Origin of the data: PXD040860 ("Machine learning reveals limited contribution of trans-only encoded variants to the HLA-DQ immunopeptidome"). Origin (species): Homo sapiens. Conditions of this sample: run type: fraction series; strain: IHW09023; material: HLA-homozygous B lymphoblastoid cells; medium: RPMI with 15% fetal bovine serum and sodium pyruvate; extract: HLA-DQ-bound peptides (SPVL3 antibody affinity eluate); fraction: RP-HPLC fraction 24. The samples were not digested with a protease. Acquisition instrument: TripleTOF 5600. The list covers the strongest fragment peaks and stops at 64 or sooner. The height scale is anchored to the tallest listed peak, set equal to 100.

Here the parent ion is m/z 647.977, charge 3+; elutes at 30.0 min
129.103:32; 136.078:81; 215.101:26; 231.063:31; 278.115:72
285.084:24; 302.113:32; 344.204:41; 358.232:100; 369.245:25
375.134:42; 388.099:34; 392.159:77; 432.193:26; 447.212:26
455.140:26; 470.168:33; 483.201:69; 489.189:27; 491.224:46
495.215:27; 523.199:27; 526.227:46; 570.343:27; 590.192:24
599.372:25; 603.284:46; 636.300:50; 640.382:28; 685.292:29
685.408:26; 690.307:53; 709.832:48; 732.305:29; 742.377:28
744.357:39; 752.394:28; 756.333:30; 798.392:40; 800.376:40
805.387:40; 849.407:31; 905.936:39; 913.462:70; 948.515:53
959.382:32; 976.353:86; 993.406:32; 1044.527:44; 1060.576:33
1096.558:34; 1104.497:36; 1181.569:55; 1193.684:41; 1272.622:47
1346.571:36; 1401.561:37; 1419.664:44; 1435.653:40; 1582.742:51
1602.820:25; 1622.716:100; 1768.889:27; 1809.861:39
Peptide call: YNNMIAKIQEDDFNNL
ID confidence: near certain
Lower-ranked matches: none in contention
PTMs: none
Calculated monoisotopic mass: 1940.8938 Da
Share of listed intensity explained: 28%
Bonds covered: 9 of 15
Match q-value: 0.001
Precursor neutral mass: 1940.909 Da
Order not fixed by the main ion series: Y1-N2, A6-I8, Q9-E10
Identified fragments: y12 = 1419.664; b2 +YN = 278.115; b3 +N = 392.159; b4 +M = 523.199; b5 +I = 636.300; b8 +AKI = 948.515; b10++ +QE = 603.284; b12 +DD = 1435.653; b13 +F = 1582.742; b15++ +NN = 905.936; b3-NH3 = 375.134; b6-NH3 = 690.307; b12-NH3++ = 709.832; immonium Y = 136.078